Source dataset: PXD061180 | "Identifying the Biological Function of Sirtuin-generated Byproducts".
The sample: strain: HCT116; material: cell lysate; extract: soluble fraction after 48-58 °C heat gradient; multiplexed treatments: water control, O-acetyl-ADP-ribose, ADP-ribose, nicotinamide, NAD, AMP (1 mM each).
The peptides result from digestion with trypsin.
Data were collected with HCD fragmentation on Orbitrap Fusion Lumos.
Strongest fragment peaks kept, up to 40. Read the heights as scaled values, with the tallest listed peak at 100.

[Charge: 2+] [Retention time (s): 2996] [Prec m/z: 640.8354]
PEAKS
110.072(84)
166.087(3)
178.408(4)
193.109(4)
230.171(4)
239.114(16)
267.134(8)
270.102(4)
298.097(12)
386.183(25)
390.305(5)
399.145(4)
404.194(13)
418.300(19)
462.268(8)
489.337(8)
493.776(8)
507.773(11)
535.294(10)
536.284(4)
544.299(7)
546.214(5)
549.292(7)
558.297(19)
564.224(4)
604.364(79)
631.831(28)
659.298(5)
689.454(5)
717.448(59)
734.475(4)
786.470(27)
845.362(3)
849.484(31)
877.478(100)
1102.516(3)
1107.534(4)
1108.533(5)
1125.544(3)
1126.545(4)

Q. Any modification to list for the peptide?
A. Yes, the peptide has a TMTpro tag on the N-terminus and carbamidomethylation on C5.

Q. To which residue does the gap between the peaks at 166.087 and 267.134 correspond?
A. A gap of 101.047 fits threonine (T), residue mass 101.048.

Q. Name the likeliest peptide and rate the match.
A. [TMTpro]-IADLC[Carbamidomethyl]HTF
Assignment confidence: firm, 99%

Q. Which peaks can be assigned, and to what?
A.
166.087 → y1
267.134 → y2
404.194 → y3
564.224 → y4
418.300 → b1
489.337 → b2
604.364 → b3
717.448 → b4
877.478 → b5
507.773 → b6²⁺
558.297 → b7²⁺
386.183 → y3-H2O
546.214 → y4-H2O
659.298 → y5-H2O
845.362 → y7-H2O
549.292 → b7-H2O²⁺
390.305 → a1
689.454 → a4
849.484 → a5
631.831 → prec-H2O²⁺
239.114 → HT internal
270.102 → C[Carbamidomethyl]H-CO internal
298.097 → C[Carbamidomethyl]H internal
399.145 → C[Carbamidomethyl]HT internal
110.072 → imm. H

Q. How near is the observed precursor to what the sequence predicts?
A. With a calculated m/z of 640.8351, the error comes to +0.5 ppm.